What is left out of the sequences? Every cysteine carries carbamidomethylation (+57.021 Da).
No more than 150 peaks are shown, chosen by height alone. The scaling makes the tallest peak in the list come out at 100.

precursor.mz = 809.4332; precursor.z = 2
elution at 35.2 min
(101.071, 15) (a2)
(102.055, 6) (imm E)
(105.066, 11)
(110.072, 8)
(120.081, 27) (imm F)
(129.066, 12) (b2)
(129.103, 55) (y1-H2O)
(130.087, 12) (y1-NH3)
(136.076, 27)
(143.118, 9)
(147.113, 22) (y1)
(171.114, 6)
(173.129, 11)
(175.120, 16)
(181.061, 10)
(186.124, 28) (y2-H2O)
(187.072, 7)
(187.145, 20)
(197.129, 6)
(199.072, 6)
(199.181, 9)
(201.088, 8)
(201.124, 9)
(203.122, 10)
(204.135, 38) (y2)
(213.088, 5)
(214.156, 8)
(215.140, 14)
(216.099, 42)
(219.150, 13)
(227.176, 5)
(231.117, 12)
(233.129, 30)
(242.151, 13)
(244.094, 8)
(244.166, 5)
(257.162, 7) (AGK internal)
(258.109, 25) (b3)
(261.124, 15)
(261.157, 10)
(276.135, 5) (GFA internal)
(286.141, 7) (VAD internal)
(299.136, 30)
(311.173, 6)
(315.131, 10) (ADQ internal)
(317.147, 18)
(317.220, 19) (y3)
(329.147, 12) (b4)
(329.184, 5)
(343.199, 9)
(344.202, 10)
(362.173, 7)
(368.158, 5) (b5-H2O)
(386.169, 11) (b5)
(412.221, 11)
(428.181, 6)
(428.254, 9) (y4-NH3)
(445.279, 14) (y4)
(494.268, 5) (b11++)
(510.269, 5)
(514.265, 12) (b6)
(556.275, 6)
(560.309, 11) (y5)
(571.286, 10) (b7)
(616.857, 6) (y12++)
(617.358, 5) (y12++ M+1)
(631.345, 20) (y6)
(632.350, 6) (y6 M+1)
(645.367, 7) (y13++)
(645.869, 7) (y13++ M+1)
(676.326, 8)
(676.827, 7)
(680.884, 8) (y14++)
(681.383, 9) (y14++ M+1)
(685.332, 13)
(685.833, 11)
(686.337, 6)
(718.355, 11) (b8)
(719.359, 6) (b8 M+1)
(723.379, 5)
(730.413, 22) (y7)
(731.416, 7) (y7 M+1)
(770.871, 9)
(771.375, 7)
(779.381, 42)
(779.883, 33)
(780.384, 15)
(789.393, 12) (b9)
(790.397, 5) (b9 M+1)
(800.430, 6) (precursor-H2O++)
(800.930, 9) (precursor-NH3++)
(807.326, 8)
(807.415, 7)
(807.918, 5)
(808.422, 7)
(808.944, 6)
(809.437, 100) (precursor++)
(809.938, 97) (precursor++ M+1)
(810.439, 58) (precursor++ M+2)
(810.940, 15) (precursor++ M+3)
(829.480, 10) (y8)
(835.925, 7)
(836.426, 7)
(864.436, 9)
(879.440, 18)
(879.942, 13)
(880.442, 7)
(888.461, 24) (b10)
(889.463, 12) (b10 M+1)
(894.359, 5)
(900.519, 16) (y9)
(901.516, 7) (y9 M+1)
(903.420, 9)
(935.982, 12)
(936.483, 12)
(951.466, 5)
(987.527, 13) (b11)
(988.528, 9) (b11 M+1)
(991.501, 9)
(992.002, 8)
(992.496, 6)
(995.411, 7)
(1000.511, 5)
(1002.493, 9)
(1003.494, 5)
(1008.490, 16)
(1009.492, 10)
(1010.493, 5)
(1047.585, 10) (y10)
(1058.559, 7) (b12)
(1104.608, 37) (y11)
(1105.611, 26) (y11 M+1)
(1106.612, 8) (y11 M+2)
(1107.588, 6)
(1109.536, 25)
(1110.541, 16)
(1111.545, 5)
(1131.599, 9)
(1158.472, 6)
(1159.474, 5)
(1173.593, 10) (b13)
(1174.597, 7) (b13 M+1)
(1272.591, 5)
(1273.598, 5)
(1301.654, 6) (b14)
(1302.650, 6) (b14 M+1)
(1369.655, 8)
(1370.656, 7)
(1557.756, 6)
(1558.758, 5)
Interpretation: AGEAGKGFAVVADQIGK (prob. 0.99)
Formula: C71H116N20O23
Error: -0.2 ppm
Matched intensity: 51%
Backbone bonds with an ion: 15 of 16
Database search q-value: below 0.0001

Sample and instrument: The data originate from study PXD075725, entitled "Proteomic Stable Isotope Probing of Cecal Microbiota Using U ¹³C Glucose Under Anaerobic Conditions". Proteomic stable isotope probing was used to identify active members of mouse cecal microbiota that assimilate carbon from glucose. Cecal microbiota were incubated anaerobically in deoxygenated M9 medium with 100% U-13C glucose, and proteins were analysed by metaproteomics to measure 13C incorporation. The sample: organism: mouse cecal microbiota; treatment: 100% U-13C glucose labelling; medium: deoxygenated M9 medium with 0.3 g/L sodium thioglycolate; setting: anaerobic incubation. Protease for the digest: trypsin. Setup: Orbitrap Fusion Lumos, HCD.